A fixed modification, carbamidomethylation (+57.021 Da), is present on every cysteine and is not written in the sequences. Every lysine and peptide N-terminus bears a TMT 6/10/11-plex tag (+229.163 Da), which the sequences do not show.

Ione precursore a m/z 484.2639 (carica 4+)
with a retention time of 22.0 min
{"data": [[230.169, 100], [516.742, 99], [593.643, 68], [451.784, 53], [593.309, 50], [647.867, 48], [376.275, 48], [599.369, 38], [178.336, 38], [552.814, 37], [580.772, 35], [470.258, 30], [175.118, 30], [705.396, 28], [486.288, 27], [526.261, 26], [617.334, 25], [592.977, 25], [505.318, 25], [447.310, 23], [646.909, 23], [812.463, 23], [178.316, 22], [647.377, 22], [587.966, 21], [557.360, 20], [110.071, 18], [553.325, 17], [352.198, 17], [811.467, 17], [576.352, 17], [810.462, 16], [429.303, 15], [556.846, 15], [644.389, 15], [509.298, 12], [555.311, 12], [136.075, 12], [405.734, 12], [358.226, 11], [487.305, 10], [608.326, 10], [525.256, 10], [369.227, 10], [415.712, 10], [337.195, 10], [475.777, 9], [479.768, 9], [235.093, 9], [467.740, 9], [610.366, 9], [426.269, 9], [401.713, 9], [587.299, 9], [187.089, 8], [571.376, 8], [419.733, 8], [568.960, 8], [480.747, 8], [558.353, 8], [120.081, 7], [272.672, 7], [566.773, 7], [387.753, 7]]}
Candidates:
1) GREEESDQIREK, confident, 99%
Calculated monoisotopic mass: 1933.0271 Da
Cleavages seen: 7 of 11
Protein: Pre-mRNA-splicing factor ATP-dependent RNA helicase PRP16 (DHX38, Q92620)
Position in protein: 989-1000
Organism: Homo sapiens
Precursor neutral mass: 1933.026 Da
Explained peaks: cleaved tag at 230.169, b7^2 at 516.742, y5^2 at 451.784, y1 at 376.275, y7^2 at 552.814, b8^2 at 580.772, y8^2 at 617.334, y2 at 505.318, y3-NH3 at 644.389, y6^2 at 509.298, b3-NH3 at 555.311, y2-H2O at 487.305, y8-H2O^2 at 608.326, b5^2 at 415.712, b2-NH3 at 426.269, y4^2 at 387.753

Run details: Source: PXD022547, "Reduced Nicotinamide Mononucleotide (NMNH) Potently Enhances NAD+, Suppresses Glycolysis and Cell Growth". Biological source: Homo sapiens. Recorded for this sample: material: cultured cells. The sample was digested using trypsin. Acquired on Orbitrap Fusion Lumos with HCD.